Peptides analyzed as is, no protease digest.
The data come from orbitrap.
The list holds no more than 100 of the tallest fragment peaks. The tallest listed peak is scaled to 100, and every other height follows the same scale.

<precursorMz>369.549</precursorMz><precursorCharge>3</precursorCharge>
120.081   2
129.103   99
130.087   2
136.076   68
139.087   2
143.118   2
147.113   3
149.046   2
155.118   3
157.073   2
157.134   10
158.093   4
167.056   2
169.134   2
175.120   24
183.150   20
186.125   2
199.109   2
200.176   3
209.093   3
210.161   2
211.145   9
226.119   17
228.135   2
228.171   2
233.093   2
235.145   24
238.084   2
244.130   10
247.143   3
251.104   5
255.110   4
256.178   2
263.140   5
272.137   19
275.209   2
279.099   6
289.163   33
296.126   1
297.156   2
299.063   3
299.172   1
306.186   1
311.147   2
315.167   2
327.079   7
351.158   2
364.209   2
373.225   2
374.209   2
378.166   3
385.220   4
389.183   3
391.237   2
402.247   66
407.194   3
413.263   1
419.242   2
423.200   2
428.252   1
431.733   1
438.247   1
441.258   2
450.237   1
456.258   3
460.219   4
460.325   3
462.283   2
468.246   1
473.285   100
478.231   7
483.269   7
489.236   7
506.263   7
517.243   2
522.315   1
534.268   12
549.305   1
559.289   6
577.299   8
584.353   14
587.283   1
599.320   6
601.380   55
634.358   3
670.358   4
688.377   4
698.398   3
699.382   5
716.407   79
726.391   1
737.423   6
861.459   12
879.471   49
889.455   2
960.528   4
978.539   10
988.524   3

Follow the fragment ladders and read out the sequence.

In neutral form, the 3+ precursor at m/z 369.549 has a mass of 1105.625 Da.

The y ions, taken from the C-terminus, build up from water plus a proton (19.018):
y1 175.120: +156.102 = R
y2 289.163: +114.043 = N
y3 402.247: +113.084 = L/I
y4 473.285: +71.038 = A
y5 601.380: +128.095 = K
y6 716.407: +115.027 = D
y7 879.471: +163.064 = Y
y8 978.539: +99.068 = V
Delta mass, final y ion to intact peptide (MH+): 128.09 = K

Here is the b series, read from the N-terminus and starting from a proton (1.007):
b2 228.171: +227.164 = a mass that would fit K + V
b3 391.237: +163.066 = Y
b4 506.263: +115.026 = D
b5 634.358: +128.095 = K

KVYDKAINR is the matched peptide, and its calculated mass is 1105.624 Da. The steps do not tell L from I, so the letters chosen there are not shown by the ladders.

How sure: 0.99
Identified fragments: y1+ (175.12), y2+ (289.16), y3+ (402.25), y4+ (473.29), y5+ (601.38), y6+ (716.41), y7+ (879.47), y8+ (978.54), b2+ (228.17), b3+ (391.24), b4+ (506.26), b5+ (634.36), y1-NH3+ (158.09), y2-NH3+ (272.14), y3-NH3+ (385.22), y4-NH3+ (456.26), y5-NH3+ (584.35), y6-H2O+ (698.40), y6-NH3+ (699.38), y7-H2O+ (861.46), y8-H2O+ (960.53), b2-H2O+ (210.16), b2-NH3+ (211.15), b3-H2O+ (373.23), b3-NH3+ (374.21), b4-NH3+ (489.24), a2+ (200.18), internal IN (228.14), internal VY-CO (235.15), internal DK (244.13), internal YD-CO (251.10), internal VY (263.14), internal YD (279.10), internal AIN (299.17), internal DKA (315.17), internal VYD (378.17), internal YDK (407.19), internal DKAI (428.25), internal YDKA (478.23), immonium Y (136.08)